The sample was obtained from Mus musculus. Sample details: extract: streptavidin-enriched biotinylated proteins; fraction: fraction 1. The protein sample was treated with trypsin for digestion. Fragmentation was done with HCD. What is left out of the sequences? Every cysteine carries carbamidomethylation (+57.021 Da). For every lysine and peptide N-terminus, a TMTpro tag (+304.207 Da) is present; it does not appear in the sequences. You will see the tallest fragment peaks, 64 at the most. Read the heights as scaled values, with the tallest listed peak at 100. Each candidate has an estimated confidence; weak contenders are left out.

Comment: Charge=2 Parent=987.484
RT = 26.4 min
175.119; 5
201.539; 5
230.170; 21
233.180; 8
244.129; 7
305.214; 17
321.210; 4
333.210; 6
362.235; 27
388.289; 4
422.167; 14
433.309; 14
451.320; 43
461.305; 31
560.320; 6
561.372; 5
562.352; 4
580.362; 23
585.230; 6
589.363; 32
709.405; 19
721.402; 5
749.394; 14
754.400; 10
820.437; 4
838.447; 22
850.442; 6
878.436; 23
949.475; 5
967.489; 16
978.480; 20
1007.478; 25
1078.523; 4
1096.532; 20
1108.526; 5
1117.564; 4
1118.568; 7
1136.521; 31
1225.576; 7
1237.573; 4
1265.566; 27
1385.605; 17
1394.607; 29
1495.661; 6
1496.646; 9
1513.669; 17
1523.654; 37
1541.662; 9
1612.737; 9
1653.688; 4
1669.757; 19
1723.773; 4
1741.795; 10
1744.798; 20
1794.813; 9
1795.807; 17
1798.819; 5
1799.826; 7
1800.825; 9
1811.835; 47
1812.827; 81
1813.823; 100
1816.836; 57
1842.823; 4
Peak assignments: 305.21 intact tag | 362.24 b(1) | 433.31 a(2) | 451.32 y(1) | 461.31 b(2) | 561.37 a(3) | 562.35 y(2)-H2O | 580.36 y(2) | 589.36 b(3) | 709.41 y(3) | 721.40 a(4) | 749.39 b(4) | 820.44 y(4)-H2O | 838.45 y(4) | 850.44 a(5) | 878.44 b(5) | 949.48 y(5)-H2O | 967.49 y(5) | 978.48 precursor-H2O(2+) | 1007.48 b(6) | 1078.52 y(6)-H2O | 1096.53 y(6) | 1108.53 a(7) | 1136.52 b(7) | 1225.58 y(7) | 1237.57 a(8) | 1265.57 b(8) | 1385.61 y(8) | 1394.61 b(9) | 1495.66 y(9)-H2O | 1496.65 y(9)-NH3 | 1513.67 y(9) | 1523.65 b(10) | 1612.74 y(10)
Leading candidate: GVQCEEEEEEK
Confidence: 99%
Molecular formula: C69[13C]14H134N16[15N]4O32S
Species: Mus musculus
Precursor neutral mass: 1972.953 Da
Order taken from the database: none